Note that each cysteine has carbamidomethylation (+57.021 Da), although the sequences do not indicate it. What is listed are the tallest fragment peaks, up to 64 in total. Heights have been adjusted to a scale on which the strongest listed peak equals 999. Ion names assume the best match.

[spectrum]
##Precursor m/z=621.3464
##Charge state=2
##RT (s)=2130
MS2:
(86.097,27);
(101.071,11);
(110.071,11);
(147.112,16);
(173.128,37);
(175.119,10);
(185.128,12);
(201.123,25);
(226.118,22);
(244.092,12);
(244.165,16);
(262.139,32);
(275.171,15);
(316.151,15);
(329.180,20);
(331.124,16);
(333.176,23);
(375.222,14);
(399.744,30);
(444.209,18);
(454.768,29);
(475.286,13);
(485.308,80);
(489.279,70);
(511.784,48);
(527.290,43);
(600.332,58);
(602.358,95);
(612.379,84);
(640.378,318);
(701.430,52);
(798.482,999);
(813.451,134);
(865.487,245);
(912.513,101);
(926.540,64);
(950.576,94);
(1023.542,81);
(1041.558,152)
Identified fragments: {"y(1) +R": 175.119, "y(4) +SVQ": 489.279, "y(5) +L": 602.358, "y(6) +V": 701.430, "y(7) +P": 798.482, "y(7)^2": 399.744, "y(8) +Q": 926.540, "y(9) +D": 1041.558, "b(2) +LS": 201.123, "b(3) +D": 316.151, "b(4) +Q": 444.209, "y(8)-H2O^2": 454.768, "a(2)": 173.128, "internal-QP": 226.118, "internal-DQ": 244.092, "internal-SDQ": 331.124, "imm(L/I)": 86.097, "imm(Q)": 101.071}
Proposed sequence: LSDQPVLSVQR (secure)
Modified residues: none | Chemical formula: C53H92N16O18 | Theoretical neutral mass: 1240.6776 Da | Precursor mass error: +0.6 ppm | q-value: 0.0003 | Residues the ladder does not order: L1-S2, S8-Q10

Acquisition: Digested with trypsin. Data were collected on Q Exactive.